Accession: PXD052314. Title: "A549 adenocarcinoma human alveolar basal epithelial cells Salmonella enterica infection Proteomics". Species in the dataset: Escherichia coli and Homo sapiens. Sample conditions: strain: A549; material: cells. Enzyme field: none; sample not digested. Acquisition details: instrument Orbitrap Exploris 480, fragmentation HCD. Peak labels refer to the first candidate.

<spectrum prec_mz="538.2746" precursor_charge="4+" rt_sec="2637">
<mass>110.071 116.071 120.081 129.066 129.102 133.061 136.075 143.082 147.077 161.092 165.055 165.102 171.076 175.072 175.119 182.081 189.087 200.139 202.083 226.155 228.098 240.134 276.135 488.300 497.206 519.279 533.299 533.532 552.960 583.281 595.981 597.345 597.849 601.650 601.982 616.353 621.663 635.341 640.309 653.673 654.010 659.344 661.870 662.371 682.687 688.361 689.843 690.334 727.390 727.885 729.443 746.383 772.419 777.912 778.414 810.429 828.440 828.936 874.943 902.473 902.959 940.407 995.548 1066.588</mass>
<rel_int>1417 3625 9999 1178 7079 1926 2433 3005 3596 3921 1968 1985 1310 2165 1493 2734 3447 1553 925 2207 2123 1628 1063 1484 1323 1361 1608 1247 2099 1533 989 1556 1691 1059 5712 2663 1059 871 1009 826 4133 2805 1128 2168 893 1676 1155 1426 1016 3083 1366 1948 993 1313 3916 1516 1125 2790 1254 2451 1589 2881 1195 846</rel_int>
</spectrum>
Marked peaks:
182.081	y1 +Y
497.206	y4 +PSM
940.407	y8
583.281	y10²⁺ +PK
640.309	y11²⁺ +N
689.843	y12²⁺ +V
746.383	y13²⁺ +I
810.429	y14²⁺ +K
874.943	y15²⁺ +E
688.361	y18³⁺ +SNL
175.072	b2 +SS
659.344	b6
772.419	b7 +I
147.077	a2
136.075	imm. Y
ID: SSNLEKIVNPKGEEKPSMY
Conf.: high, 99%
Calculated mass: 2149.0725 Da
Bond coverage: 11 of 18
Protein match: Proteasome activator complex subunit 2 (PSME2, Q9UL46)
Position in protein: 221-239
Neutral mass: 2149.069 Da
Residues the ladder does not order: N3-L4, P10-K11, G12-K15, P16-M18